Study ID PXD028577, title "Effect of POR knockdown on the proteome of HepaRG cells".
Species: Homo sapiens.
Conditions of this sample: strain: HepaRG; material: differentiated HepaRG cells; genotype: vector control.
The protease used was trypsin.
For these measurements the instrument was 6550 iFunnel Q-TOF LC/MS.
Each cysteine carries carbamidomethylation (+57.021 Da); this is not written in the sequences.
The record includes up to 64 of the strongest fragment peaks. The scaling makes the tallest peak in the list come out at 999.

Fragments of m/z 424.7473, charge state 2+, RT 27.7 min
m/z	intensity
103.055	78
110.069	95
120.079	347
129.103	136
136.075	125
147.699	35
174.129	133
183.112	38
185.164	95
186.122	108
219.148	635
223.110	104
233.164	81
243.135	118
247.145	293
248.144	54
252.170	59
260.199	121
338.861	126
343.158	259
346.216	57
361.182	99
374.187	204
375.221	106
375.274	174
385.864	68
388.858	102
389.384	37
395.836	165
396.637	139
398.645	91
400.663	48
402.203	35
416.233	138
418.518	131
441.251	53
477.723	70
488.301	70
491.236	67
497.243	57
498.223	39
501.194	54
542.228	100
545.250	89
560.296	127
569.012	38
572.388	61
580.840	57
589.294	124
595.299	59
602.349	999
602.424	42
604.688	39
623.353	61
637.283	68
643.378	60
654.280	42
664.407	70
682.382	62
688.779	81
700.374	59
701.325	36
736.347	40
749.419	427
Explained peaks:
260.199 → y_2 +LK
375.221 → y_3 +D
488.301 → y_4 +I
602.349 → y_5 +N
749.419 → y_6 +F
247.145 → b_2 +VF
361.182 → b_3 +N
589.294 → b_5 +ID
129.103 → y_1-18
219.148 → a_2
416.233 → precursor-17(2+)
343.158 → internal-NID
120.079 → immonium F
Shortlist:
1) VFNIDLK [high]
Mods: none | Chemical formula: C40H65N9O11 | Calculated monoisotopic mass: 847.4804 Da | Precursor mass error: -0.4 ppm | Intensity explained: 48% | Backbone bonds with an ion: 5 of 6 | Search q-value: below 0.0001 | From protein: Gamma-interferon-inducible protein 16 (IFI16, Q16666) | Species: Homo sapiens | Stretches of unproven order: L6-K7